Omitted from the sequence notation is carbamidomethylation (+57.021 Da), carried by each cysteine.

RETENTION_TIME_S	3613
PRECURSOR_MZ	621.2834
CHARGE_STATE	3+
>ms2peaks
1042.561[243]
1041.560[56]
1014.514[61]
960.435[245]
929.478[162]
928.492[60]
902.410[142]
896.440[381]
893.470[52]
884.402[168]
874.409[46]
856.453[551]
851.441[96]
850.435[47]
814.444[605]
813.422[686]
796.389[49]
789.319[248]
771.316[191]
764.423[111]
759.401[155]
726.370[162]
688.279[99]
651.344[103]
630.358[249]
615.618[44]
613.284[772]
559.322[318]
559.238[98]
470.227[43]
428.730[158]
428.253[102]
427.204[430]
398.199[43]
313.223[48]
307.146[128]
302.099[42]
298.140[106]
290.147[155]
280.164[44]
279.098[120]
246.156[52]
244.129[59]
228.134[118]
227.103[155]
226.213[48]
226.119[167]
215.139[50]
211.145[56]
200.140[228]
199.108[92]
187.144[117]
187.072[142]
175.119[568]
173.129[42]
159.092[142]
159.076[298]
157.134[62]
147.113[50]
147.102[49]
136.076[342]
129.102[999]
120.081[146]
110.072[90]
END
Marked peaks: 110.072 [Imm-H], 159.076 [a2], 159.092 [Imm-W], 175.119 [y1], 187.072 [b2], 290.147 [y2], 298.140 [y4-H2O^2], 302.099 [b3], 307.146 [y4^2], 398.199 [y6-H2O^2], 427.204 [y3], 559.238 [b5], 613.284 [y4], 688.279 [b6], 726.370 [y5], 771.316 [b7-H2O], 789.319 [b7], 884.402 [b8-H2O], 896.440 [y7-CH4SO], 902.410 [b8], 960.435 [y7]
Candidate peptides:
- DADKEETIM(ox)SLWHDR	almost certain
Molecular formula: C78H120N22O29S
Precursor mass error: -1.5 ppm
Share of listed intensity explained: 40%
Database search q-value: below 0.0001
Source protein: Fructokinase-2 (LOC101261091, A0A3Q7IVX9)
Location: 209-223
Protein's organism: Solanum lycopersicum
Observed mass: 1860.828 Da
Stretches of unproven order: D1-A2, K4-E5, M9-S10

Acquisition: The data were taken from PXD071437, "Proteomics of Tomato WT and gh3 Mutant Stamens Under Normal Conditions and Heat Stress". The sample was obtained from Solanum lycopersicum. Proteolysis was carried out with trypsin. Measured on Q Exactive.